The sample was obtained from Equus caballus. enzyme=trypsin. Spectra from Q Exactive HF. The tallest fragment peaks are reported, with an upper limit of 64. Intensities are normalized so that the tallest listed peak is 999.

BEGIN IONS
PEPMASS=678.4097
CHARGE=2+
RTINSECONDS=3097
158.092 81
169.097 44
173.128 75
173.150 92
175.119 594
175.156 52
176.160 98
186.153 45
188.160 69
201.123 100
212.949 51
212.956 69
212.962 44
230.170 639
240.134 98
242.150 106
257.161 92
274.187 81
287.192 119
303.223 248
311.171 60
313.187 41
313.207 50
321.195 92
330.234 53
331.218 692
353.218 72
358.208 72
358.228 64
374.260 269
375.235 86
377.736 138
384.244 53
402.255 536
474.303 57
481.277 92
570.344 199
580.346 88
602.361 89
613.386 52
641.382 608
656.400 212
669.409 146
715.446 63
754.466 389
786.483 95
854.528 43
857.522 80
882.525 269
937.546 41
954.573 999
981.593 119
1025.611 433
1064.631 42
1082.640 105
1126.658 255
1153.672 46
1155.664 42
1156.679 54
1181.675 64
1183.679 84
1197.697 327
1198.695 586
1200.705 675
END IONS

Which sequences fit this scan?
  [TMT6plex]-TAPAALQVTVR: almost certain, 99%

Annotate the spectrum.
* 954.57 = y9
* 331.22 = b1
* 230.17 = intact tag
* 641.38 = b5
* 175.12 = y1
* 402.26 = b2
* 1025.61 = y10
* 754.47 = b6
* 882.53 = b7
* 374.26 = a2
* 303.22 = a1
* 570.34 = b4
* 669.41 = precursor-H2O²⁺
* 981.59 = b8
* 242.15 = int LQ
* 1082.64 = b9
* 201.12 = int VT
* 240.13 = int APA
* 786.48 = y7
* 257.16 = y2-NH3
* 481.28 = int PAALQ
* 602.36 = y5
* 580.35 = int PAALQV
* 375.24 = y3
* 274.19 = y2
* 158.09 = y1-NH3
* 857.52 = y8
* 173.13 = int VT-CO
* 353.22 = int PAAL
* 358.21 = y3-NH3
* 358.23 = y6²⁺
* 715.45 = y6
* 311.17 = int APAA
* 474.30 = y4
* 384.24 = b2-H2O
* 613.39 = a5
* 169.10 = int AP
* 854.53 = a7
* 1064.63 = b9-H2O
* 937.55 = y9-NH3
* 313.19 = int ALQ